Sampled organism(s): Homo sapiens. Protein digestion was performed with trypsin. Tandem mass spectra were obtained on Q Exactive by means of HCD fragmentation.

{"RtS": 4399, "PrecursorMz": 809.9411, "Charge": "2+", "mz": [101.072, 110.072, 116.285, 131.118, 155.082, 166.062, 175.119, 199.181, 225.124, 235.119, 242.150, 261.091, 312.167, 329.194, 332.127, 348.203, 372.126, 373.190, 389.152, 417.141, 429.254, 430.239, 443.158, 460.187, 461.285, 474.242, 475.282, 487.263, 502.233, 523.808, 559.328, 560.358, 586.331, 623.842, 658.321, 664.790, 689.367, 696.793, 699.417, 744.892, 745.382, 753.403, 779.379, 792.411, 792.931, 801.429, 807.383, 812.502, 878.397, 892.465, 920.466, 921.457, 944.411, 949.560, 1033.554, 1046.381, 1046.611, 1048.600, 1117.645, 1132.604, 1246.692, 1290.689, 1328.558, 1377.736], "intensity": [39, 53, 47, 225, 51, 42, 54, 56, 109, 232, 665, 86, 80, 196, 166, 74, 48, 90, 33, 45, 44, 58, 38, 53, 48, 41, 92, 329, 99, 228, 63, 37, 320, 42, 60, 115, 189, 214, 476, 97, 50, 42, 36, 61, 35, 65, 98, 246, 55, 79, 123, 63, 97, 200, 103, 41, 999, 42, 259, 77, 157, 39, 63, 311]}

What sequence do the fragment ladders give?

Charge 2+ and m/z 809.9411 put the neutral mass of the precursor at 1617.868 Da.

Starting from water plus a proton (19.018), the y series reads from the C-terminus:
y1 175.119: +156.101 = R
y3 329.194: +154.075 = possibly G + P (order not shown)
y4 430.239: +101.045 = T
y5 487.263: +57.024 = G
y6 586.331: +99.068 = V
y7 699.417: +113.086 = L/I
y8 812.502: +113.085 = L/I
y9 949.560: +137.058 = H
y10 1046.611: +97.051 = P
y11 1117.645: +71.034 = A
y12 1246.692: +129.047 = E
y13 1377.736: +131.044 = M
Delta (MH+ - last y): 241.14 = possibly L/I + Q (order not shown)

b series from the N-terminal end, starting value H+ (1.007):
b2 242.150: +241.143 = possibly L/I + Q (order not shown)
b3 373.190: +131.040 = M
b4 502.233: +129.043 = E
b? 807.383: +305.150 = residues left unassigned
b? 920.466: +113.083 = L/I
b? 1033.554: +113.088 = L/I
b? 1132.604: +99.050 = V
b? 1290.689: +158.085 = possibly A + S, or G + T (order not shown)
Delta mass, final b ion to full peptide (MH+ minus water): 310.18 = residues left unassigned

Result: [241.143 Da]MEAPHLLVGT[154.075 Da]R, incomplete where a mass is shown. L = Leu or Ile.

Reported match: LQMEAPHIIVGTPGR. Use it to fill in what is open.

Gap 241.143 -> LQ (241.143)
Gap 154.075 -> PG (154.074)
Peptide mass: 1617.866 Da (calculated).

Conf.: secure
Annotated peaks: 1046.611: y10, 242.150: b2, 699.417: y7, 487.263: y5, 586.331: y6, 1377.736: y13, 1117.645: y11, 812.502: y8, 235.119: internal PH, 523.808: y10 2+, 949.560: y9, 329.194: y3, 689.367: y13 2+, 332.127: internal MEA, 1246.692: y12, 920.466: b8, 225.124: b2-NH3, 1033.554: b9, 502.233: b4, 807.383: b7, 744.892: y14-NH3 2+, 475.282: y9 2+, 373.190: b3, 261.091: internal ME, 312.167: y3-NH3, 892.465: a8, 1132.604: b10, 348.203: internal PHI, 801.429: precursor-NH3 2+, 559.328: y11 2+, 430.239: y4, 175.119: y1, 110.072: H immonium, 460.187: internal QMEA, 155.082: internal PG, 461.285: internal PHII, 623.842: y12 2+, 753.403: y14 2+, 474.242: a4, 101.072: Q immonium, 1290.689: b12, 560.358: internal PHIIV, 389.152: internal QME